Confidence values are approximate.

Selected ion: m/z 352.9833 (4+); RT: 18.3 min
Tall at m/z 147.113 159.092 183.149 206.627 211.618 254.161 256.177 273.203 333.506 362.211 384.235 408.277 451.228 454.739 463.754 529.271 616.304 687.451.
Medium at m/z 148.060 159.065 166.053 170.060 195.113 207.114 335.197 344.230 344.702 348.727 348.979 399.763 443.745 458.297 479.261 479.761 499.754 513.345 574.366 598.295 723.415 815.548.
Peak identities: [(384.235, "b3+"), (687.451, "y6+"), (147.113, "y1+"), (256.177, "b2+"), (408.277, "y7++"), (348.727, "prec-NH3++++"), (574.366, "y5+"), (815.548, "y7+"), (348.979, "prec-NH3++++ isotope"), (513.345, "y9++"), (399.763, "y7-NH3++"), (344.230, "y6++")]
Suggested sequence: RVQPIKLARVTK
Probability correct: 99%
Other contenders: none close
PTMs: none | Molecular formula: C63H117N21O15 | Monoisotopic mass: 1407.9038 Da | Error: +0.2 ppm | Matched intensity: 30% | From protein: Small ribosomal subunit protein eS28 (RPS28, P62857) | Taxon: Homo sapiens | Precursor neutral mass: 1407.904 Da

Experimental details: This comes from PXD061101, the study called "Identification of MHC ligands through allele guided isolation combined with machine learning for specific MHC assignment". Derived from Homo sapiens. Experimental condition: strain: LP-1; material: cell line MHC class I immunopeptides; extract: 50% acetonitrile C18 elution. Prep note: protease digestion skipped. MS2 spectra: HCD, acquired on Q Exactive.